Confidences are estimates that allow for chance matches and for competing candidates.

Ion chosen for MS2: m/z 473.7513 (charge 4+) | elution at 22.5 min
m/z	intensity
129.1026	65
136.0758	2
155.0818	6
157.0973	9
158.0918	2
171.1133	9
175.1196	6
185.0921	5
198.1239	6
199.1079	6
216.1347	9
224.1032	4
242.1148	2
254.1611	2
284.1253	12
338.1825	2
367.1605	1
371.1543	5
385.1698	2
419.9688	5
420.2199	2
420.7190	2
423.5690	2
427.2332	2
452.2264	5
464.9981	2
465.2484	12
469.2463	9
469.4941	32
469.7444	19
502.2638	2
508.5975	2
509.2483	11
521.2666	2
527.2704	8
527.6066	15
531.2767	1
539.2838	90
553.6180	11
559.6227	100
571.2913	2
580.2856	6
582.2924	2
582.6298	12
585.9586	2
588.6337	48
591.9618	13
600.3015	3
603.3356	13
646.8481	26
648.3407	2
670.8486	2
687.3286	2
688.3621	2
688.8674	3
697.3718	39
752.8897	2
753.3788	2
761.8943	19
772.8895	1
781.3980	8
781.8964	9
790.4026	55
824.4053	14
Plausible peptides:
* KSPGETSKPRPFAGGGYR (very strong)
Error: +3.2 ppm | Matched intensity: 83% | Source protein: NSFL1 cofactor p47 (NSFL1C, Q9UNZ2) | Position in protein: 139-156 | Taxon: Homo sapiens | Observed mass: 1890.976 Da
Peaks accounted for:
y16^3+	559.6227
y10^2+	539.2838
y15^2+	790.4026
y17^3+	588.6337
y13^2+	697.3718
parent-NH3^4+	469.4941
y12^2+	646.8481
parent-NH3^4+ iso1	469.7444
y14^2+	761.8943
y15^3+ iso1	527.6066
y8	824.4053
y11^2+	603.3356
internal-PGE	284.1253
y13^3+	465.2484
y5	509.2483
b3^2+	157.0973
y15-NH3^2+	781.8964
parent-H2O^4+	469.2463
b2	216.1347
y15^3+	527.2704
y15-H2O^2+	781.3980
b2-NH3	199.1079
internal-PG	155.0818
b2-H2O	198.1239
y1	175.1196
y6	580.2856
y16^4+	419.9688
internal-SP	185.0921
internal-SPGE	371.1543
y4	452.2264
internal-SPG-H2O	224.1032
y13-H2O^2+ iso1	688.8674
b6	600.3015
b7	687.3286
internal-PGET	385.1698
b6-H2O	582.2924
imm. Y	136.0758
internal-PR	254.1611
y13-H2O^2+	688.3621
y14-NH3^2+	753.3788
y16^4+ iso1	420.2199
internal-SPG	242.1148
y1-NH3	158.0918
y14-H2O^2+	752.8897
y2	338.1825
b12-NH3^2+	648.3407

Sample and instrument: The material is from Homo sapiens. Frag. method: HCD.